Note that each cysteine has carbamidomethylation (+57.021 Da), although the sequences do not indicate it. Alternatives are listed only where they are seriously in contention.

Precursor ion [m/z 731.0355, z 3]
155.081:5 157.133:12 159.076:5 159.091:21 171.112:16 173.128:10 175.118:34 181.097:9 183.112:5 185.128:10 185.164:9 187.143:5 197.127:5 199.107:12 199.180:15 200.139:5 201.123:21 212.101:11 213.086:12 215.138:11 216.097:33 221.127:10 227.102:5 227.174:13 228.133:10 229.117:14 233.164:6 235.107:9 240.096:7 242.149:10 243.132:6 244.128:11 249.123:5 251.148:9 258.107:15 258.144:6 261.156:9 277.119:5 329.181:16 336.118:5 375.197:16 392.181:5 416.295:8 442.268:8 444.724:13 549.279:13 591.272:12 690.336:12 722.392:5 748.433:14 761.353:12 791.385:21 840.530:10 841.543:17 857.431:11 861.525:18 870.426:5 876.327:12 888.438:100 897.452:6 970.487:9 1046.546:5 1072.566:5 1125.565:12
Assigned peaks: {"175.12": "y1 +R", "375.20": "y3 +AE", "591.27": "y5 +TD", "690.34": "y6 +V", "888.44": "y8 +PT", "444.72": "y8 2+", "1072.57": "y10 +AI", "216.10": "b2 +TN", "329.18": "b3 +I", "442.27": "b4 +I", "791.39": "b7 +DSF", "870.43": "y8-H2O"}
What it could be:
* TNIIDSFEQAAIPTVTDAER (confidence 99%)
PTMs: none
Calculated mass: 2190.0804 Da
Intensity explained: 35%
Bonds covered: 10 of 19
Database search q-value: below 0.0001
Source protein: FAD/NAD(P)-binding domain-containing protein (PTTT1_LOCUS53041, A0A8J9TNT4)

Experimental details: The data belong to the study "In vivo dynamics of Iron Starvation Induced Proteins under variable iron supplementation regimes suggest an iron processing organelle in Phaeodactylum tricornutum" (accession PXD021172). The sample originates from Phaeodactylum tricornutum. Conditions of this sample: material: cells. Proteins were cut into peptides with trypsin. Instrument | Q Exactive Plus.